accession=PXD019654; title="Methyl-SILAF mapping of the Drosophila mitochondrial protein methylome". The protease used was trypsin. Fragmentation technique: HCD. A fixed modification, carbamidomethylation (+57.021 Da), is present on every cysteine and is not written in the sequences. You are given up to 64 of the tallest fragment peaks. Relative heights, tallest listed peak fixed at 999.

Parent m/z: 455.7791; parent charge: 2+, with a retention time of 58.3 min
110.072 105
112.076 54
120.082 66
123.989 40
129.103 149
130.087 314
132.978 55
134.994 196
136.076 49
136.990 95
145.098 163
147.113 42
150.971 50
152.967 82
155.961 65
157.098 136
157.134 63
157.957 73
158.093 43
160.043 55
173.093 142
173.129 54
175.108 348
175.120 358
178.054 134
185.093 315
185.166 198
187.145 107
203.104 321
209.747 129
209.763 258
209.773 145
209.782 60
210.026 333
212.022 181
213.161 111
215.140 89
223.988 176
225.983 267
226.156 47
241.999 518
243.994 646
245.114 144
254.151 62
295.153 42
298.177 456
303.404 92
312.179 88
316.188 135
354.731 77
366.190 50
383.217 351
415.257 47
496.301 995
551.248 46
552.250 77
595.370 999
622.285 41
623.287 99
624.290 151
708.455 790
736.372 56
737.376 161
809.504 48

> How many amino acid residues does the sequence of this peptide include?
The peptide is 8 residues long.

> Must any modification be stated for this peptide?
None to report.

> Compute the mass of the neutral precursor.
(m/z − 1.00728) × 2 = 909.544 Da.

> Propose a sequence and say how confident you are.
TTLVIAHR
Reliability: high, 99%

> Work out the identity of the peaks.
110.072 → H immonium
158.093 → y_1-NH3
175.108 → a_2
175.120 → y_1
185.093 → b_2-H2O
185.166 → LV-CO internal
187.145 → TL-CO internal
203.104 → b_2
213.161 → LV internal
215.140 → TL internal
295.153 → y_2-NH3
298.177 → b_3-H2O
312.179 → y_2
316.188 → b_3
354.731 → y_6++
366.190 → y_3-NH3
383.217 → y_3
415.257 → b_4
496.301 → y_4
595.370 → y_5
708.455 → y_6
809.504 → y_7

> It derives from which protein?
Mitochondrial potassium channel ATP-binding subunit (Dmel\CG1824, Q9VYL5), residues 652 to 659; the same sequence is also encoded elsewhere (other genes: 1).

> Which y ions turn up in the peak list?
y1, y2, y3, y4, y5, y6 and y7.